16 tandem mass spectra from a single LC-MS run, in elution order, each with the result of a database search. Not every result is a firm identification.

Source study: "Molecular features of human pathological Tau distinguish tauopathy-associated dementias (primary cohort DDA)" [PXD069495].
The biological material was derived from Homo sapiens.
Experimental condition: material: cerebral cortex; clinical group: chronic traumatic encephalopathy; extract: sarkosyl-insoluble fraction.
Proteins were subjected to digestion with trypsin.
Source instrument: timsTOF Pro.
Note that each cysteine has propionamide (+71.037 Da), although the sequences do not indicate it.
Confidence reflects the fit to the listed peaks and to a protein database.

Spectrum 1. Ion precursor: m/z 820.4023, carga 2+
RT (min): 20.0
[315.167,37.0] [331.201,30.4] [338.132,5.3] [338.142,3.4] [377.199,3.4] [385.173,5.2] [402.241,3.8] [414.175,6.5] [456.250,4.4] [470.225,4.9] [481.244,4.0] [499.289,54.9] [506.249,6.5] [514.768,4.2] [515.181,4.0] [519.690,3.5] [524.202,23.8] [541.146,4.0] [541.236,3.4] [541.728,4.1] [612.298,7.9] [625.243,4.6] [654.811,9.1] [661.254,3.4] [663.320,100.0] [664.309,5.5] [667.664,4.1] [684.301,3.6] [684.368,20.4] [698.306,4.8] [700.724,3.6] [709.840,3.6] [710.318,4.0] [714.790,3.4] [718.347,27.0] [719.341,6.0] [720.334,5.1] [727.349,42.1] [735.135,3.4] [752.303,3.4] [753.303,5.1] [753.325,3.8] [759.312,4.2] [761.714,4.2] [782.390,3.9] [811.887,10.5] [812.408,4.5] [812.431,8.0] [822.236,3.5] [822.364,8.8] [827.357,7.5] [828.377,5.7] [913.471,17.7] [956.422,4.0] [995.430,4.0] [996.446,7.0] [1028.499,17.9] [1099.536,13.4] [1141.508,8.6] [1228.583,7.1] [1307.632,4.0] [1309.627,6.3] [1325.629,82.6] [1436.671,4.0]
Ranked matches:
  SVQPEADTQGQPAPSK (confident, 99%)
Protein's organism: Homo sapiens; Residues whose order the peaks leave open: S1-V2, G10-Q11, P14-K16
Fragment annotation: 315.167 = b3, 331.201 = y3, 402.241 = y4, 499.289 = y5, 506.249 = y10-NH3^2, 612.298 = b6, 654.811 = y13-NH3^2, 663.320 = y13^2, 684.368 = y7, 718.347 = y14-H2O^2, 727.349 = y14^2, 811.887 = precursor-NH3^2, 812.431 = y8, 828.377 = b8, 913.471 = y9, 956.422 = b9, 995.430 = b10-H2O, 1028.499 = y10, 1099.536 = y11, 1141.508 = b11, 1228.583 = y12, 1307.632 = y13-H2O, 1325.629 = y13, 1436.671 = y14-NH3

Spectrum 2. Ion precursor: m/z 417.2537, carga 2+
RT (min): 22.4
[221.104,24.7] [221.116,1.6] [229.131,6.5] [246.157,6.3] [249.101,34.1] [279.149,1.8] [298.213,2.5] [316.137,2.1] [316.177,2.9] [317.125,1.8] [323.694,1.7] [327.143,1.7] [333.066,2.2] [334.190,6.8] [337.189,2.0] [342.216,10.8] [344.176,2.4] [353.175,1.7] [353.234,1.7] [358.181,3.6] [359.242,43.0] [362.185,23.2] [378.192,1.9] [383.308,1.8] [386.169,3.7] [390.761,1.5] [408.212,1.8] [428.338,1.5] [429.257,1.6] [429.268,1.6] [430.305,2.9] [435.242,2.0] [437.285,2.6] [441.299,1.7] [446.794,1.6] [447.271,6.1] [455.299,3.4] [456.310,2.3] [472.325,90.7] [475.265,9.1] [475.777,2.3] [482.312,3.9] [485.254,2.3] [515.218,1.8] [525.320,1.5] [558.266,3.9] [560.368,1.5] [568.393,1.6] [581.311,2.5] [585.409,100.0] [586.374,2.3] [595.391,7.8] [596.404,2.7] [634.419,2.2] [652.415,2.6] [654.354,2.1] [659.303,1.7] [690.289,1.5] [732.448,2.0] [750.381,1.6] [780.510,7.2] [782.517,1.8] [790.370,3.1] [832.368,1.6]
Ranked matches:
  [-18.0106]-EHLLLAR (likely, 70%)
  something else (unlikely, 30%)
Fragment annotation: 221.104 = a2, 229.131 = y2-NH3, 246.157 = y2, 249.101 = b2, 298.213 = internal LLA, 334.190 = a3, 342.216 = y3-NH3, 344.176 = b3-H2O, 359.242 = y3, 362.185 = b3, 447.271 = a4, 455.299 = y4-NH3, 472.325 = y4, 475.265 = b4, 568.393 = y5-NH3, 585.409 = y5

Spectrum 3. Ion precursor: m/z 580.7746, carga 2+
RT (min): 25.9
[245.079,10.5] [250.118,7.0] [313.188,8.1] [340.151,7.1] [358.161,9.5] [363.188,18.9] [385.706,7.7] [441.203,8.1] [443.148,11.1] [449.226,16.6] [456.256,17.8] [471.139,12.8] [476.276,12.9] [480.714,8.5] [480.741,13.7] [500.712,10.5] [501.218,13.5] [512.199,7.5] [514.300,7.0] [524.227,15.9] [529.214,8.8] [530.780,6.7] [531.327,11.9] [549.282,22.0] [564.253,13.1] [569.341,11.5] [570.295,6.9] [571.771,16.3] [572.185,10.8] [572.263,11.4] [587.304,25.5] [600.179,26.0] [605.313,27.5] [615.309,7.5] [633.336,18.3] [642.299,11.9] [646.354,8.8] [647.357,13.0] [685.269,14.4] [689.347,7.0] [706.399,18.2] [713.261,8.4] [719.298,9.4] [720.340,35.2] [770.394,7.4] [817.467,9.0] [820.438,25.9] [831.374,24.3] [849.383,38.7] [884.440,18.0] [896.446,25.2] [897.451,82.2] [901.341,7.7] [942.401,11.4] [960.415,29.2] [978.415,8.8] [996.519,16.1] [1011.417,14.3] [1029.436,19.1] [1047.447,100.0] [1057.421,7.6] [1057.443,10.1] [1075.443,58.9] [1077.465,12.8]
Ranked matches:
  ISE[-18.0106]EDELDTK (likely, 75%)
  IS[-18.0106]EEDELDTK (unlikely, 5%)
  ISEE[-18.0106]DELDTK (unlikely, 5%)
Positional isomers that this scan does not fully resolve.
Protein's organism: Homo sapiens
Fragment annotation, taking the likeliest candidate: 340.151 = internal DEL-H2O, 358.161 = internal DEL, 363.188 = y3, 441.203 = b4, 476.276 = y4, 480.714 = y8^2, 524.227 = y9^2, 571.771 = precursor-H2O^2, 572.263 = precursor-NH3^2, 587.304 = y5-H2O, 605.313 = y5, 685.269 = b6, 720.340 = y6, 831.374 = y7-H2O, 849.383 = y7, 942.401 = y8-H2O, 960.415 = y8, 1029.436 = y9-H2O, 1047.447 = y9

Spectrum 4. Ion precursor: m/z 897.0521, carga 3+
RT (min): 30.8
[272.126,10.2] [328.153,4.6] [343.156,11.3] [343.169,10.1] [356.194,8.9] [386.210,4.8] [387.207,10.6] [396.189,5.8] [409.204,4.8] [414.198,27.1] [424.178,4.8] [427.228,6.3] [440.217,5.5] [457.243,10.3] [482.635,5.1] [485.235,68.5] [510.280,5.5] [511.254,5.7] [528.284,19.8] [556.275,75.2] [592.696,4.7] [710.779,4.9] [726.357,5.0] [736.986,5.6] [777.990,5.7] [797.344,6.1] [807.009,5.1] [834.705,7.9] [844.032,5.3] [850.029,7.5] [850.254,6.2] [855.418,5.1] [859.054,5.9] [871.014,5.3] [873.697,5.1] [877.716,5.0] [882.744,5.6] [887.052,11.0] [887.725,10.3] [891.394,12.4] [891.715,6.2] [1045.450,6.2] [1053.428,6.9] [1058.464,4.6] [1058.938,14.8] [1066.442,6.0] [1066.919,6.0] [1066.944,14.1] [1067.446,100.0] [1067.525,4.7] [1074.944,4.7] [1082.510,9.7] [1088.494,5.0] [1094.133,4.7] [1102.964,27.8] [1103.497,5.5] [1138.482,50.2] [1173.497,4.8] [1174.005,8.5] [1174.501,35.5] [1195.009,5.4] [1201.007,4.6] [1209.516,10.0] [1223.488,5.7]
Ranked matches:
  AAEAAAAPAESAAPAAGEEPSKEEGEPK and an iron(III) ion in place of three protons (+52.911 Da), position not fixed by the fragments (possible, 40%)
  something else (possible, 60%)
Fragment annotation: 272.126 = b3, 343.156 = b4, 396.189 = b5-H2O, 414.198 = b5, 457.243 = a6, 485.235 = b6, 556.275 = b7, 1058.938 = y21-NH3^2, 1067.446 = y21^2, 1082.510 = b13, 1102.964 = y22^2, 1138.482 = y23^2, 1174.005 = y24^2, 1201.007 = y25-NH3^2, 1209.516 = y25^2, 1223.488 = b26^2

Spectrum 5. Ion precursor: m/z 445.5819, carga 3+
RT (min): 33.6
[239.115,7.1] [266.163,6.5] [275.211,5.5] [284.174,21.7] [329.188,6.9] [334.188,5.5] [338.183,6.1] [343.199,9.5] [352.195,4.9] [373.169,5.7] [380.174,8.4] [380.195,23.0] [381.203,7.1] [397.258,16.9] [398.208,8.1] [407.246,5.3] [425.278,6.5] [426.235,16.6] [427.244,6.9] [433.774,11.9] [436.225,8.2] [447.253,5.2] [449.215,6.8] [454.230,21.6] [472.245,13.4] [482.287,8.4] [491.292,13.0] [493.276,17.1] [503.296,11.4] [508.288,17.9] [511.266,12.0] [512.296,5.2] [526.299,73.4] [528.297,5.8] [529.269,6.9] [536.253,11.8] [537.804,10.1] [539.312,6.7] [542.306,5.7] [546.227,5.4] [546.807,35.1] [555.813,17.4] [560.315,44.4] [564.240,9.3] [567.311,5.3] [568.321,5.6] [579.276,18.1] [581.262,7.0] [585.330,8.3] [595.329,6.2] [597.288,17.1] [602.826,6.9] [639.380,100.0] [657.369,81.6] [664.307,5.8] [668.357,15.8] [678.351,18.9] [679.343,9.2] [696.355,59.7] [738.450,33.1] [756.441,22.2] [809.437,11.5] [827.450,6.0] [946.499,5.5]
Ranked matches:
  [-18.0106]-ELEDKVIELHK (likely, 70%)
  something else (unlikely, 30%)
Fragment annotation: 266.163 = y2-H2O, 284.174 = y2, 343.199 = internal DKV, 373.169 = internal EDK, 380.195 = internal ELH, 397.258 = y3, 433.774 = y7^2, 482.287 = y8-H2O^2, 491.292 = y8^2, 493.276 = internal IELH, 508.288 = y4-H2O, 526.299 = y4, 546.807 = y9-H2O^2, 555.813 = y9^2, 579.276 = b5-H2O, 597.288 = b5, 639.380 = y5, 678.351 = b6-H2O, 696.355 = b6, 738.450 = y6, 809.437 = b7

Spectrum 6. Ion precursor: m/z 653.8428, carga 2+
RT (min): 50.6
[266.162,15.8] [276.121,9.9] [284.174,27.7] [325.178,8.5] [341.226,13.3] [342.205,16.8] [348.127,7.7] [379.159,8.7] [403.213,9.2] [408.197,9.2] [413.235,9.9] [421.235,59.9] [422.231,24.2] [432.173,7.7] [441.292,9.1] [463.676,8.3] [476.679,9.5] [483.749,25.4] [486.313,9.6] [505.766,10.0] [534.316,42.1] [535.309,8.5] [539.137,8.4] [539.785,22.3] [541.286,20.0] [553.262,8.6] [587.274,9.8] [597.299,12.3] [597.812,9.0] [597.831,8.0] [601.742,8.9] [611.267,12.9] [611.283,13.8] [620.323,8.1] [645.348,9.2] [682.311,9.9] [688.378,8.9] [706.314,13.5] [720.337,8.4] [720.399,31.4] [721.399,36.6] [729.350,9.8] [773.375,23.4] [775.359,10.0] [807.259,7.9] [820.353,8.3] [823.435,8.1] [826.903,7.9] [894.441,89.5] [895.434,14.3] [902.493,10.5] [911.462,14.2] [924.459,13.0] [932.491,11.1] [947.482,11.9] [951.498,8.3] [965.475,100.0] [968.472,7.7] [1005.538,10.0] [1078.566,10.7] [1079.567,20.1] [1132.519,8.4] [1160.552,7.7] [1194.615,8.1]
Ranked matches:
  LDIACWIHHK (confident, 99%)
Protein's organism: Homo sapiens; Residues whose order the peaks leave open: none
Fragment annotation: 266.162 = y2-H2O, 284.174 = y2, 342.205 = b3, 413.235 = b4, 421.235 = y3, 432.173 = internal ACW, 534.316 = y4, 539.785 = y8^2, 587.274 = b5, 597.299 = y9^2, 720.399 = y5, 773.375 = b6, 894.441 = y6, 965.475 = y7, 1078.566 = y8, 1160.552 = b9

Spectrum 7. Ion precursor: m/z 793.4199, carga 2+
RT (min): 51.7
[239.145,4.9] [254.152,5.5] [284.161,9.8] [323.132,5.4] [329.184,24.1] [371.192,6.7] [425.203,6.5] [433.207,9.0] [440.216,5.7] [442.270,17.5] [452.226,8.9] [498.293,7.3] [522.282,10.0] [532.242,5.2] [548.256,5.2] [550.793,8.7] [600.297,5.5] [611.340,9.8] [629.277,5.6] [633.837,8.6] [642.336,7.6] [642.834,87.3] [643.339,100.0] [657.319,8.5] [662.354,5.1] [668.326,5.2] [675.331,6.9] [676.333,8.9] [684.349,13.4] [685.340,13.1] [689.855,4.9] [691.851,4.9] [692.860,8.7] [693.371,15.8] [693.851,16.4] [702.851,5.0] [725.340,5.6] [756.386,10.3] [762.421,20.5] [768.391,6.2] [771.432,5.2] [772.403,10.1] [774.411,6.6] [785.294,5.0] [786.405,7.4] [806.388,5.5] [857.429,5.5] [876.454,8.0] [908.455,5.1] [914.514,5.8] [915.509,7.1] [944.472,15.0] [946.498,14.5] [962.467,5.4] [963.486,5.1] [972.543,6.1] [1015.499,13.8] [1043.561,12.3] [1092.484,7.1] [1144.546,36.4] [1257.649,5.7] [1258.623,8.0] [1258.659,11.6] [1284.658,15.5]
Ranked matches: unassigned

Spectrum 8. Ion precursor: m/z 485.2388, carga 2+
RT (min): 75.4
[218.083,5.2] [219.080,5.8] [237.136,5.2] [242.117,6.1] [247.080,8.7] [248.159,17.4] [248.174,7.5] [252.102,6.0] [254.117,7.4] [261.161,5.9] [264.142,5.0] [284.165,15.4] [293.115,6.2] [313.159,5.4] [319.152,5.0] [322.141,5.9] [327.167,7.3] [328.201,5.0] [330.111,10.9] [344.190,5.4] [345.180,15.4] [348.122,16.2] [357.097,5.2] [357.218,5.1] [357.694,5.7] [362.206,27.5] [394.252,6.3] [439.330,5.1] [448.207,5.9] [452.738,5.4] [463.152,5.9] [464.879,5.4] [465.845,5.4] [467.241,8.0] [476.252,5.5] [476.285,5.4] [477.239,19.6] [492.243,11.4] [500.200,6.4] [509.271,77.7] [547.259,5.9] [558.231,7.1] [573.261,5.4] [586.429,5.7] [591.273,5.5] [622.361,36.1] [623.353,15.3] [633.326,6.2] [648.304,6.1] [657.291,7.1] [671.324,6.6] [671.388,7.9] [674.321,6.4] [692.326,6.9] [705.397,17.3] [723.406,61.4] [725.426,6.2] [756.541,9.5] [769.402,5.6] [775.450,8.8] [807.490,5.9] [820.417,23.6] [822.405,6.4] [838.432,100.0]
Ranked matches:
  MDTLFNTK (confident, 99%)
Residues whose order the peaks leave open: T7-K8
Fragment annotation: 219.080 = a2, 248.159 = y2, 261.161 = internal LF, 330.111 = b3-H2O, 344.190 = y3-H2O, 345.180 = y3-NH3, 348.122 = b3, 362.206 = y3, 476.252 = internal TLFN, 492.243 = y4-NH3, 509.271 = y4, 622.361 = y5, 705.397 = y6-H2O, 723.406 = y6, 820.417 = y7-H2O, 838.432 = y7

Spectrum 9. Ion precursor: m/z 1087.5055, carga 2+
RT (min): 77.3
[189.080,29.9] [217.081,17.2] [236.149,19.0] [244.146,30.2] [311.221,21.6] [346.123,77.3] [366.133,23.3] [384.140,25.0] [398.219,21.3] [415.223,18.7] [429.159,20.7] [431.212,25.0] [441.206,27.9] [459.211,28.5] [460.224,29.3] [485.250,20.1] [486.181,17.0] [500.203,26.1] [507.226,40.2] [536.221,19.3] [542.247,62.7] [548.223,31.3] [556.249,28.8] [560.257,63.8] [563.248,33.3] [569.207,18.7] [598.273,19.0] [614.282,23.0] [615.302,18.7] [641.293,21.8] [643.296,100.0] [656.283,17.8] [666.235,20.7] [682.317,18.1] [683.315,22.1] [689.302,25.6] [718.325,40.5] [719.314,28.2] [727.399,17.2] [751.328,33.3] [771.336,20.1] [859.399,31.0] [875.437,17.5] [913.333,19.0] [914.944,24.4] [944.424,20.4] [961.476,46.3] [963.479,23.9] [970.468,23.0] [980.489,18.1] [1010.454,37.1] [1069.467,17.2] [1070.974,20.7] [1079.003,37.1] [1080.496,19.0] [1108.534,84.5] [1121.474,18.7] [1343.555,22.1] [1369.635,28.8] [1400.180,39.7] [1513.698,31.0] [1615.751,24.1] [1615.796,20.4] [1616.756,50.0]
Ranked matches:
  SEEITTGSAW[+3.9949]FSFLESHNK (probable, 85%)
  something else (unlikely, 15%)
Protein's organism: Homo sapiens; Residues whose order the peaks leave open: S1-E2, A9-W10, S12-L14, H17-K19
Fragment annotation: 217.081 = b2, 346.123 = b3, 398.219 = y3, 431.212 = a4, 441.206 = b4-H2O, 459.211 = b4, 485.250 = y4, 542.247 = b5-H2O, 560.257 = b5, 614.282 = y5, 641.293 = y10-NH3^2, 643.296 = b6-H2O, 718.325 = b7, 914.944 = y16^2, 961.476 = y8, 970.468 = y17-H2O^2, 1079.003 = precursor-NH3^2, 1108.534 = y9, 1369.635 = y11, 1513.698 = y13

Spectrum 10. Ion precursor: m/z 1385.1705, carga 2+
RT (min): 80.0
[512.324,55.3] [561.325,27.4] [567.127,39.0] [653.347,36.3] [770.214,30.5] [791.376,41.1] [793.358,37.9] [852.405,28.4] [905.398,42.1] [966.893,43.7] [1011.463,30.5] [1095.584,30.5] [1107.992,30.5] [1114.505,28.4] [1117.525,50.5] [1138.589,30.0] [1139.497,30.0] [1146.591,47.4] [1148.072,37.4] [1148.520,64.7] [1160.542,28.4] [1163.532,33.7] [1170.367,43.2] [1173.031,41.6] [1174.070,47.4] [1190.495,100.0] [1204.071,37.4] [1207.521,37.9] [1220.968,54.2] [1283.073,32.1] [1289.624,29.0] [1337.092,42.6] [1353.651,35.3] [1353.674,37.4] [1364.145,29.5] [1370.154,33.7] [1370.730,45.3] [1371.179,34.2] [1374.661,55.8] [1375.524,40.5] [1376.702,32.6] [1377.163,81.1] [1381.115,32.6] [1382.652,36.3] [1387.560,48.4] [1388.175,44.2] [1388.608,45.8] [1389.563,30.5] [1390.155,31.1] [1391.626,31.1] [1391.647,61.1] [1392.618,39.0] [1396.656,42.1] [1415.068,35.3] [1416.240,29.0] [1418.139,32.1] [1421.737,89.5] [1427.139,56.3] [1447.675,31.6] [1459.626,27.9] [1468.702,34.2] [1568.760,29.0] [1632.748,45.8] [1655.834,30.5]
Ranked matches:
  TEVLLDQPEIWGSGQ[+0.9840]PINPSM[+15.9949]ESPK (unlikely, 25%)
  TEVLLDQPEIWGSGQPINPSM[+15.9949]ESPK via the M+1 peak (unlikely, 20%)
  KEM[+15.9949]HAFQCSHRGGELGISLRPDGR via the M+1 peak (unlikely, 10%)
  TEVLLDQPEIWGSGQPIN[+0.9840]PSM[+15.9949]ESPK (unlikely, 5%)
  something else (possible, 40%)
Fragment annotation, taking the likeliest candidate: 653.347 = b6-H2O, 791.376 = y7, 905.398 = y8, 1138.589 = b10

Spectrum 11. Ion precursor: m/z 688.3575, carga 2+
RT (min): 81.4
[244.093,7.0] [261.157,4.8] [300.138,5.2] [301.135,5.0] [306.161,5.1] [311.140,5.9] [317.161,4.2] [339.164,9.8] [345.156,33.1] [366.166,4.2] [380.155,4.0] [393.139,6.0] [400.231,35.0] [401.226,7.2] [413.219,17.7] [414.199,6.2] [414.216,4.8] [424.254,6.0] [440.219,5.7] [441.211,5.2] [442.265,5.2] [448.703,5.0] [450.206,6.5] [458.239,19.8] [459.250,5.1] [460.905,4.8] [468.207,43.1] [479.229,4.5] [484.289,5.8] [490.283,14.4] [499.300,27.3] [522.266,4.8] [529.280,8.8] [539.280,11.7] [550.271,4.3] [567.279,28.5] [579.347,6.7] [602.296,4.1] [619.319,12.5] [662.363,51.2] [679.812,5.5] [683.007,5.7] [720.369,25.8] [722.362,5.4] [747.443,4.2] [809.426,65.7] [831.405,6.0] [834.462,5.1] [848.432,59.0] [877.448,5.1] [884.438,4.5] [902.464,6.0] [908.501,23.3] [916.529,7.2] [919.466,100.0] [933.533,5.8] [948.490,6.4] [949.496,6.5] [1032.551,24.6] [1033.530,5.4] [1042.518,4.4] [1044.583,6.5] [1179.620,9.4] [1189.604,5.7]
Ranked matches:
  [-18.0106]-ELGGEVFYVGPAR (likely, 75%)
  something else (unlikely, 25%)
Fragment annotation: 244.093 = internal GGE, 339.164 = b4, 400.231 = y4, 468.207 = b5, 499.300 = y5, 539.280 = a6, 567.279 = b6, 662.363 = y6, 809.426 = y7, 908.501 = y8

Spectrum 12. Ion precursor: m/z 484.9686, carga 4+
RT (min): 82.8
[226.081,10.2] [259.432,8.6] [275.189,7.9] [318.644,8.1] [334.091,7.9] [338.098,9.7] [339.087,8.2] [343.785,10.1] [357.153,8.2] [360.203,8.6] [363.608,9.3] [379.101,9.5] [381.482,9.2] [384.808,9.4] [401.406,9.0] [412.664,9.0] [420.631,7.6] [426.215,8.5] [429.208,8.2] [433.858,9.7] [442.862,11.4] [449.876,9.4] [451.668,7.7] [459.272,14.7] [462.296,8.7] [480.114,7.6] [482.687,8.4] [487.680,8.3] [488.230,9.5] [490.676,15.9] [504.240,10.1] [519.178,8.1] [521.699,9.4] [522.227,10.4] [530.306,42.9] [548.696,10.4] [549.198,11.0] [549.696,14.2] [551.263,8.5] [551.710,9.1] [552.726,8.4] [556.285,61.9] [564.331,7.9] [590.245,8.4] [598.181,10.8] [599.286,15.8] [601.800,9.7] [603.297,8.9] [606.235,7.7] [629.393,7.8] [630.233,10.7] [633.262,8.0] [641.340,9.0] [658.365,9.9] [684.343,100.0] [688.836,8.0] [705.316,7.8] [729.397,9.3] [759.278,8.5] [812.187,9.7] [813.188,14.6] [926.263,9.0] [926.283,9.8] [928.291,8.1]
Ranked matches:
  NEEDAAELVALAQAVNAR and an iron(III) ion in place of three protons (+52.911 Da), position not fixed by the fragments (possible, 40%)
  something else (possible, 60%)
Fragment annotation: 360.203 = y3, 459.272 = y4, 530.306 = y5, 641.340 = y6-NH3, 658.365 = y6, 729.397 = y7, 812.187 = b7

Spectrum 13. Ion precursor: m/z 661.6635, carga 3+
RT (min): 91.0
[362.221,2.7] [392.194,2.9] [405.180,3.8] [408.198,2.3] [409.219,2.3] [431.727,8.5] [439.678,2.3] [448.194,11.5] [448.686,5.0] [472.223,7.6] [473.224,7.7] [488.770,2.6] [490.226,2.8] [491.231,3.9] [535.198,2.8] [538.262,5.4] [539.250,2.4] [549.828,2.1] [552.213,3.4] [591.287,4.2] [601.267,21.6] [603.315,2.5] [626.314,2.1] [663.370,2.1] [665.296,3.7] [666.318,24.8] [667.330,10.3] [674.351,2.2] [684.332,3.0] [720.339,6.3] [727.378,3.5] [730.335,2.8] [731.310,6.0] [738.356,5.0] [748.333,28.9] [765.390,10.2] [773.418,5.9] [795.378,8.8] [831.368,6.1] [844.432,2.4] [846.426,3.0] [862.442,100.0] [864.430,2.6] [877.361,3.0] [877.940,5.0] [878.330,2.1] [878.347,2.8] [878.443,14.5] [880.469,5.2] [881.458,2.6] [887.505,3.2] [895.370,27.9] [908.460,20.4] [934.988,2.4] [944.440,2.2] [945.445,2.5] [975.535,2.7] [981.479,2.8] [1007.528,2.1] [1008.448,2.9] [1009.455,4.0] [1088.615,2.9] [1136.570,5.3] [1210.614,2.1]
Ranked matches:
  [+27.9949]-LAMQEFM[+15.9949]ILPVGAESFR (probable, 85%)
  something else (unlikely, 15%)
Protein's organism: Homo sapiens; Residues whose order the peaks leave open: L1-Q4, G12-A13, S15-R17
Fragment annotation: 392.194 = y3-NH3, 405.180 = internal QEF, 408.198 = internal FM[+15.9949]I, 409.219 = y3, 431.727 = y8^2, 472.223 = b4, 538.262 = y4, 552.213 = internal QEFM[+15.9949], 591.287 = y5-H2O, 601.267 = b5, 666.318 = y6, 720.339 = a6, 731.310 = b6-NH3, 748.333 = b6, 765.390 = y7, 831.368 = b7-CH4SO, 844.432 = y8-H2O, 862.442 = y8, 877.361 = b7-H2O, 878.347 = b7-NH3, 895.370 = b7, 975.535 = y9, 1008.448 = b8, 1088.615 = y10

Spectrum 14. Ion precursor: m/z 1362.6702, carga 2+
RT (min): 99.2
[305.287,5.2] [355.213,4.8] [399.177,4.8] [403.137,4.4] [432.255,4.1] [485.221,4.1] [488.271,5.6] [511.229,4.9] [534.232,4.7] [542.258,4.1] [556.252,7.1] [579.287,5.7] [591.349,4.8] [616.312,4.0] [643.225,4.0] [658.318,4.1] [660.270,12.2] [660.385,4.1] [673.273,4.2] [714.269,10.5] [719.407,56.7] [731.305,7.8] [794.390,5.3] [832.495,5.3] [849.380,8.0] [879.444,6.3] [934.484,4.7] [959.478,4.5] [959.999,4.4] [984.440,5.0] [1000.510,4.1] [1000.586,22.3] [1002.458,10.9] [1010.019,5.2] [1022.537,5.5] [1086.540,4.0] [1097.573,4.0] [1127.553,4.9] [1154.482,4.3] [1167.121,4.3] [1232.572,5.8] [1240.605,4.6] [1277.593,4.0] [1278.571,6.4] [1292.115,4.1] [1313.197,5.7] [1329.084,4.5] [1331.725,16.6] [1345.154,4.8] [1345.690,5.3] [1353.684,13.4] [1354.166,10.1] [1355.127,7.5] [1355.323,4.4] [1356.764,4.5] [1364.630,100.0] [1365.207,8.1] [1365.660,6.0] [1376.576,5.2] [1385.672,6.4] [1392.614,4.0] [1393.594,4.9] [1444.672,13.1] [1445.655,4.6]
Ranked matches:
  NECLEAGTLFQ[+0.9840]DPSFPAIPSALGFK (possible, 60%)
  NECLEAGTLFQDPSFPAIPSALGFK via the M+1 peak (unlikely, 30%)
  something else (unlikely, 10%)
Either deamidation, or the instrument picked a heavier isotope.
Protein's organism: Homo sapiens
Fragment annotation, taking the likeliest candidate: 660.270 = b5, 714.269 = b6-NH3, 719.407 = y7, 731.305 = b6, 832.495 = y8, 959.999 = y18-H2O^2, 984.440 = b9-H2O, 1000.586 = y10, 1002.458 = b9, 1097.573 = y21^2, 1278.571 = b11, 1331.725 = y13, 1354.166 = precursor-NH3^2, 1376.576 = b12-NH3, 1393.594 = b12

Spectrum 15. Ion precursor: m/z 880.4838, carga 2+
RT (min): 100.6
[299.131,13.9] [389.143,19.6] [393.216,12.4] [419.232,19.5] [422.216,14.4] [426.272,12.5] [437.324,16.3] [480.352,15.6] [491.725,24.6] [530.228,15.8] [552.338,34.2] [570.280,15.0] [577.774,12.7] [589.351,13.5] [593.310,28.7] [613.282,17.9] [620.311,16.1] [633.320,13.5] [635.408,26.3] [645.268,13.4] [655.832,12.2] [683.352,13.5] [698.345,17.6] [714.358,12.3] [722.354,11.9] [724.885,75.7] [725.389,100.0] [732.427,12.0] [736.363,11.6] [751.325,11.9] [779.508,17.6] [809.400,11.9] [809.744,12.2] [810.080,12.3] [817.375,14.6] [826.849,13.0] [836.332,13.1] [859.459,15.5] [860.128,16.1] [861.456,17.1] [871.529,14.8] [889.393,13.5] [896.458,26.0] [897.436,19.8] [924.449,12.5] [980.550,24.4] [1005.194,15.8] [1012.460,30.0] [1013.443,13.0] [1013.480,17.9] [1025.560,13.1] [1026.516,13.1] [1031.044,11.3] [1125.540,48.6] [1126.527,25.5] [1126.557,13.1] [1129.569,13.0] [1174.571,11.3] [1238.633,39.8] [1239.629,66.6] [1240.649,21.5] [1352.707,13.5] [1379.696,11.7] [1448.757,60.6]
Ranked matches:
  [+27.9949]-AIVPILLDANVSTYDK (unlikely, 35%)
  something else (likely, 65%)
Fragment annotation: 552.338 = internal PILLD, 613.282 = y5, 635.408 = b6, 724.885 = y13^2, 725.389 = y13^2+i, 897.436 = y8, 1012.460 = y9, 1125.540 = y10, 1238.633 = y11, 1448.757 = y13

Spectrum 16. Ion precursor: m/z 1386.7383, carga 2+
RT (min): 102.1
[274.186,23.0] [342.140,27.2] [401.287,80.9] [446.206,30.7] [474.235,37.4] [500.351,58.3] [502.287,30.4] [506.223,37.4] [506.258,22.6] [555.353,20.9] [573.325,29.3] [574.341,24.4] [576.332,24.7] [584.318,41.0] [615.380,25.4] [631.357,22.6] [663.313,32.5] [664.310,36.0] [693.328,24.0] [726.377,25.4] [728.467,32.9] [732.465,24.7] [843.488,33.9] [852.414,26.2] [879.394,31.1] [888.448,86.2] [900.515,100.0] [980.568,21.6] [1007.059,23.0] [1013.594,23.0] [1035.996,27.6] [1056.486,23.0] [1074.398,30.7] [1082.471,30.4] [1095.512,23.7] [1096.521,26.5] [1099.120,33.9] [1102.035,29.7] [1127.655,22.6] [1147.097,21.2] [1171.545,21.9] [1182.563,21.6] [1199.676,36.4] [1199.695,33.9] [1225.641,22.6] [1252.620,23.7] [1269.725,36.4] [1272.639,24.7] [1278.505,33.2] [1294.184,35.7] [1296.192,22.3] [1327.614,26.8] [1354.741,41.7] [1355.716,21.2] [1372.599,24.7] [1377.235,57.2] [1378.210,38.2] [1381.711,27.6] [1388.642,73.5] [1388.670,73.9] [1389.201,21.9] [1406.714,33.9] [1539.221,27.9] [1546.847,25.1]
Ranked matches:
  IALSLM[+15.9949]DQPELFQAANLGDLDVLLR via the M+1 peak (likely, 80%)
  IALSLM[+15.9949]DQPELFQ[+0.9840]AANLGDLDVLLR (unlikely, 10%)
  something else (unlikely, 10%)
Either deamidation, or the instrument picked a heavier isotope.
Protein's organism: Homo sapiens
Fragment annotation, taking the likeliest candidate: 401.287 = y3, 500.351 = y4, 615.380 = y5, 728.467 = y6, 843.488 = y7, 888.448 = b8, 900.515 = y8, 1013.594 = y9, 1096.521 = b10-H2O, 1127.655 = y10, 1269.725 = y12, 1294.184 = y23^2, 1377.235 = precursor-H2O^2